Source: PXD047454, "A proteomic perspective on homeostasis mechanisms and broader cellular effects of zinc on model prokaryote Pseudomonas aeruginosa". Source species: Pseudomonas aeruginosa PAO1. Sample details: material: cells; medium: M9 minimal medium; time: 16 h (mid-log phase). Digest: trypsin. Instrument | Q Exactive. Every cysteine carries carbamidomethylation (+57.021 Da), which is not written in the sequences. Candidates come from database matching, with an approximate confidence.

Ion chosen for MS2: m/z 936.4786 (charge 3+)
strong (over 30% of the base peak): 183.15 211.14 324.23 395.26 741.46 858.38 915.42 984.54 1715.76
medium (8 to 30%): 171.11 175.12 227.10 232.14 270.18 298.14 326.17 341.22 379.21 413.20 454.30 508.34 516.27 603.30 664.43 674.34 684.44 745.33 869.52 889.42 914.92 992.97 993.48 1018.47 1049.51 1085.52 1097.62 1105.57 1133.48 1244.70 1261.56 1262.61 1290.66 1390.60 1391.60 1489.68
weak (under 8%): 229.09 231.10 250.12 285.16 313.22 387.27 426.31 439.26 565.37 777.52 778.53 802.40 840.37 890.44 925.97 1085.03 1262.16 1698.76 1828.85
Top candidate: DSLPLLALGVLPEVEQDESQASHFGR - 0.99
Modified residues: none
Mass error: +0.1 ppm
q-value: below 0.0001
Source protein: Bifunctional polymyxin resistance protein ArnA (arnA, Q9HY63)
Taxon: Pseudomonas aeruginosa
Observed mass: 2806.414 Da
Order not fixed by the main ion series: D1-P4, G9-V10, P12-E13
Ion assignments: [(175.12, "y(1)"), (232.14, "y(2)"), (379.21, "y(3)"), (516.27, "y(4)"), (603.30, "y(5)"), (674.34, "y(6)"), (802.40, "y(7)"), (889.42, "y(8)"), (1018.47, "y(9)"), (1133.48, "y(10)"), (1261.56, "y(11)"), (1390.60, "y(12)"), (1489.68, "y(13)"), (745.33, "y(13) 2+"), (1715.76, "y(15)"), (858.38, "y(15) 2+"), (1828.85, "y(16)"), (914.92, "y(16) 2+"), (992.97, "y(18) 2+"), (1049.51, "y(19) 2+"), (1085.03, "y(20) 2+"), (413.20, "b(4)"), (1698.76, "y(15)-NH3"), (298.14, "b(3)-H2O"), (171.11, "LG internal"), (183.15, "LP-CO internal"), (211.14, "LP internal"), (227.10, "PE internal"), (270.18, "LGV internal"), (324.23, "LPL internal"), (326.17, "PEV internal"), (341.22, "ALGV internal"), (395.26, "PLLA internal"), (508.34, "PLLAL internal"), (915.42, "y(16) 2+ 13C"), (993.48, "y(18) 2+ 13C"), (1391.60, "y(12) 13C")]